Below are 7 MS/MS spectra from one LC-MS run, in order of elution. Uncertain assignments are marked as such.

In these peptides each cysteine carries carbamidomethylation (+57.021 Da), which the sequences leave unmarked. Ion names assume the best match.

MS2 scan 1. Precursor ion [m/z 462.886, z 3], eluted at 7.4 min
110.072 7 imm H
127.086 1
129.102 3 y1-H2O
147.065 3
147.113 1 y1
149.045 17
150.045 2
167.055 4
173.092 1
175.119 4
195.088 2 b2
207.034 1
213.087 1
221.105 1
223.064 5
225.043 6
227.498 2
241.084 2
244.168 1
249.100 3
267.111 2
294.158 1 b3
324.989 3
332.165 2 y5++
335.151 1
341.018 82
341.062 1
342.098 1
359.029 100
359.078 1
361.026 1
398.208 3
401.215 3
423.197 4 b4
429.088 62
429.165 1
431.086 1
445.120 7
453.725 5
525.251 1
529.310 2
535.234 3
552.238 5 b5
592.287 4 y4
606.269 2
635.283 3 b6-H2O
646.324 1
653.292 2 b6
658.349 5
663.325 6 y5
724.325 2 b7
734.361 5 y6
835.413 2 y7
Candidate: HGVEETAAECRK
Confidence: 90%
Next best: n/a
Mods: only the fixed ones
Elemental formula: C55H91N19O21S
Intensity explained: 13%
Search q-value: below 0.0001

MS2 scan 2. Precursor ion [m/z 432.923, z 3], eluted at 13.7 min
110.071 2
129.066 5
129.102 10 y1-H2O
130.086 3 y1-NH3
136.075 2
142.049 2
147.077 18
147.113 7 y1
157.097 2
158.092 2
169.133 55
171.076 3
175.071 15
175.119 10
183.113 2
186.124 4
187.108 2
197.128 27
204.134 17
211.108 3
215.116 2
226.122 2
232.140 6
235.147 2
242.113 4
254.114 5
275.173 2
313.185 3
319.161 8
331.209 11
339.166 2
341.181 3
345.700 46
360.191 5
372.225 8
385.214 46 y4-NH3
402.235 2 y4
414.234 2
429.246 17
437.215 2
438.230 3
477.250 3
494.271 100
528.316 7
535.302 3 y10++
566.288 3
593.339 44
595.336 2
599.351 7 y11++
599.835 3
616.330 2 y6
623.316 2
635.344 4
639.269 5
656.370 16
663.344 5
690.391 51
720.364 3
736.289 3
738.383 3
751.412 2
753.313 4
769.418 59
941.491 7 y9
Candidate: VKKPDLDVTGPK
Confidence: 85%
Next best: n/a
Mods: none
Elemental formula: C58H101N15O18
Intensity explained: 12%
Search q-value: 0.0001

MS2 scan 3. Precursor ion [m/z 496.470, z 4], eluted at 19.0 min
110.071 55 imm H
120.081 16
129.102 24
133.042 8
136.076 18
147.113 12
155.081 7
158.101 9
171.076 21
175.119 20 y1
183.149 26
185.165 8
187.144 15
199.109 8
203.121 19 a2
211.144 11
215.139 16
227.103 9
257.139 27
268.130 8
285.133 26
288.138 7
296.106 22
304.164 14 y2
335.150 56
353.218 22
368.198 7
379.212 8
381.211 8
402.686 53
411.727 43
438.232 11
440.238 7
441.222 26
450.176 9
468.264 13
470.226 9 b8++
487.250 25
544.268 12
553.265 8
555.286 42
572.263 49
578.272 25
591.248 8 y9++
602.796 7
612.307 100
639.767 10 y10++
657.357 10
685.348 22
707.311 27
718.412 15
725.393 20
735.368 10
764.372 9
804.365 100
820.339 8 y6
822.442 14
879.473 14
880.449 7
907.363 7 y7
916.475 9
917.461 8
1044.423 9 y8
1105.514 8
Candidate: MVLTEMPHHSEEEEER
Confidence: 90%
Next best: n/a
Mods: none
Elemental formula: C81H127N23O31S2
Intensity explained: 13%
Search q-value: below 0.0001

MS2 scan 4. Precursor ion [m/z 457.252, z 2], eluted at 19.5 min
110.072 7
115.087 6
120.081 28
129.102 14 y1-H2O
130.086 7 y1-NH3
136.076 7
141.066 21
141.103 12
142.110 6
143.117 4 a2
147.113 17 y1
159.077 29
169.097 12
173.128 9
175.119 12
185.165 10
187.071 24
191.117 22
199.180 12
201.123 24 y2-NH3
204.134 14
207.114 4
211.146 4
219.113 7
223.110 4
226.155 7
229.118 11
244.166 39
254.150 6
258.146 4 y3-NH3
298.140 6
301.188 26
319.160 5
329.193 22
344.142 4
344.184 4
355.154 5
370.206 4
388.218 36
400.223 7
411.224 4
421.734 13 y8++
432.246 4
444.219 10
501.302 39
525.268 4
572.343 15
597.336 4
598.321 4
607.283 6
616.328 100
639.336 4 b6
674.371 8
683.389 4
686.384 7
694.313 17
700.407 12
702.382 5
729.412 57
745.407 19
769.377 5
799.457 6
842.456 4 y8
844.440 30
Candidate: AVGQWPGAK
Confidence: 45%
Next best: ASREGKHK as its M+1 isotope, probability 10%
More than one peptide fits the precursor and some of the fragments.

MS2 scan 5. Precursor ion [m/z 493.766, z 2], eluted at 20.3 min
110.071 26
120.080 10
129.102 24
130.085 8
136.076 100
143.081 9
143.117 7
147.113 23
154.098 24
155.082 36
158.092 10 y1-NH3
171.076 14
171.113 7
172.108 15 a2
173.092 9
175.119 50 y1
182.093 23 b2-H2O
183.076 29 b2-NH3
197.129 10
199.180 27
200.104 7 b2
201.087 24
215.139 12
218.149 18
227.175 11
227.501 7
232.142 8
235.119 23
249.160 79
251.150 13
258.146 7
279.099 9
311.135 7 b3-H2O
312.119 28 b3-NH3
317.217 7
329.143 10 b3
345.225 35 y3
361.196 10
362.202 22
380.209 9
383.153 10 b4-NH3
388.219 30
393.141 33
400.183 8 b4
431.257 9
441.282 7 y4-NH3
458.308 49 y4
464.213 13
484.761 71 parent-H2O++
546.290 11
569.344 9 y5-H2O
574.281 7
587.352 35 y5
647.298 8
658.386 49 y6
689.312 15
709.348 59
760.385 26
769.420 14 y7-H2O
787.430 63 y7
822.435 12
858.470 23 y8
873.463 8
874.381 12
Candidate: QAEAELGLR
Confidence: 99%
Next best: n/a
Mods: none
Elemental formula: C41H71N13O15
Intensity explained: 40%
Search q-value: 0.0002

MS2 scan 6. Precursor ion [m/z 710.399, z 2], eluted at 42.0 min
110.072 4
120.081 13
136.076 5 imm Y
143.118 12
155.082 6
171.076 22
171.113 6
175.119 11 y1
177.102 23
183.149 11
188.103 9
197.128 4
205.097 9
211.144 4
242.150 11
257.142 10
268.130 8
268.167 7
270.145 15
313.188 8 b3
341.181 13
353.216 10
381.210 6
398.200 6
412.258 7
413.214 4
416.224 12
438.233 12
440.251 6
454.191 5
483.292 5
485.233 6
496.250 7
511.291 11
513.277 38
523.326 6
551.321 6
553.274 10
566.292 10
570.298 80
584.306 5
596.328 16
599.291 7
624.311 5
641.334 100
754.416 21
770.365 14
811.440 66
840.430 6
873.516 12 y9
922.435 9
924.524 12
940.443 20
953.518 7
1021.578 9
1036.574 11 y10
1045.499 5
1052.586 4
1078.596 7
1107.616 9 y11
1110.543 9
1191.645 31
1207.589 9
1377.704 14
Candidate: LAQAYGTLSGLVAR
Confidence: 90%
Next best: n/a
Mods: none
Elemental formula: C63H106N18O19
Intensity explained: 6%
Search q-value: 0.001

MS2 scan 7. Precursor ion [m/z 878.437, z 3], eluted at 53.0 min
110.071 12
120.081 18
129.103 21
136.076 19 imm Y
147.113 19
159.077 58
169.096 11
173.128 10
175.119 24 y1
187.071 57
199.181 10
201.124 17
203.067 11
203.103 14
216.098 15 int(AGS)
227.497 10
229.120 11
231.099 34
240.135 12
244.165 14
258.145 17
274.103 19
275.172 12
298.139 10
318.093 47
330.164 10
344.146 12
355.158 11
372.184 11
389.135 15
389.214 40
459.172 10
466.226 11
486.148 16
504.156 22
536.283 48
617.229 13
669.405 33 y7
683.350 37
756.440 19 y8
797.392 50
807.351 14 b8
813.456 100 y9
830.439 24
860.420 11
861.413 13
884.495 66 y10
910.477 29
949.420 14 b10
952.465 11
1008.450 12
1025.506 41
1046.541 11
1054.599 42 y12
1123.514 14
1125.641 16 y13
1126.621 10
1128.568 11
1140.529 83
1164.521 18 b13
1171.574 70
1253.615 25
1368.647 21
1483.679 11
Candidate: AAGSYDLEAASAGLCAAGLAGSPVGAGLR
Confidence: 90%
Next best: n/a
Mods: only the fixed ones
Elemental formula: C111H181N33O39S
Intensity explained: 25%
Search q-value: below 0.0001
Probably co-isolated: DASDDLDDLNFFNQK (2+, m/z 878.89): y1 147.113, b2 187.071, b3 274.103, y2 275.172, y3 389.214, b5 504.156, y4 536.283, y5 683.350, y6 797.392, y7 910.477, y8 1025.506, y9 1140.529, y10 1253.615, y11 1368.647, y12 1483.679

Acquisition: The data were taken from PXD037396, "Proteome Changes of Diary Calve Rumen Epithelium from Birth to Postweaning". Sample source (organism): Bos taurus. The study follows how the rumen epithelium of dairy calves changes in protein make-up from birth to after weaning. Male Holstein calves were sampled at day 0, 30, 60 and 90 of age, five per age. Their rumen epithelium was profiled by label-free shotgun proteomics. The sample: strain: Holstein; material: rumen epithelium. Proteolysis was carried out with trypsin. Peptides were fragmented with HCD and the spectra were recorded on Q Exactive HF.